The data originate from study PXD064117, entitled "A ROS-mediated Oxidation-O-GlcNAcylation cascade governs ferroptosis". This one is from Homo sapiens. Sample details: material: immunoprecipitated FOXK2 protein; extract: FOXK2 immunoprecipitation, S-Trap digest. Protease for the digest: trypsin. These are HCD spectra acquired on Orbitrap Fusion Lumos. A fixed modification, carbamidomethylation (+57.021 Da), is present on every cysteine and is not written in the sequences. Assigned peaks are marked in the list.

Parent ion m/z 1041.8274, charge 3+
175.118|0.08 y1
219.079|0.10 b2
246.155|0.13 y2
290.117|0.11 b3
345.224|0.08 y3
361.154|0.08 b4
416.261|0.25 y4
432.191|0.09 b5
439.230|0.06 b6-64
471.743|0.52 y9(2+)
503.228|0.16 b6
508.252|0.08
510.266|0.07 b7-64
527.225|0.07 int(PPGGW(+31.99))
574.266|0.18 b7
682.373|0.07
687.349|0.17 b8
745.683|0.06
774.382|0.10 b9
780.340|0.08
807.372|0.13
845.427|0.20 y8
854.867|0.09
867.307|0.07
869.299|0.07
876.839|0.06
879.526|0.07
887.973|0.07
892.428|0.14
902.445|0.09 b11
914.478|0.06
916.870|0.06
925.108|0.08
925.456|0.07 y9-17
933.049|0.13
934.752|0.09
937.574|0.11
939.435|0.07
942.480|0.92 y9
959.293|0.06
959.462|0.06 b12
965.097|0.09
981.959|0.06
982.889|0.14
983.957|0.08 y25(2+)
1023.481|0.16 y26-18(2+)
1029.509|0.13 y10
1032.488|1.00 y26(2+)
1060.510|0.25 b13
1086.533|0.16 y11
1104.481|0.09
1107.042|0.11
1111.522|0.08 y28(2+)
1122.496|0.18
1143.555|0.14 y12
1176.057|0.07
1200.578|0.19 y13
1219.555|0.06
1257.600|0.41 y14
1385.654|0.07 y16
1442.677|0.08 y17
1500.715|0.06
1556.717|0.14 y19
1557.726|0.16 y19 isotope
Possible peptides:
- M(+15.99)AAAAAALSGAGTPPAGGGAGGGGAGGGGSPPGGW(+31.99)AVAR 85%
- none of these 15%
Mods: oxidation on M1 and dioxidation on W35
Elemental formula: C129H203N43O46S
Bonds covered: 26 of 38
From protein: Forkhead box protein K2 (FOXK2, Q01167)
Residues: 1-39
Species: Homo sapiens
Order not shown by the fragments: M1-A2, G10-A11, P15-A20, G24-A25, P32-W35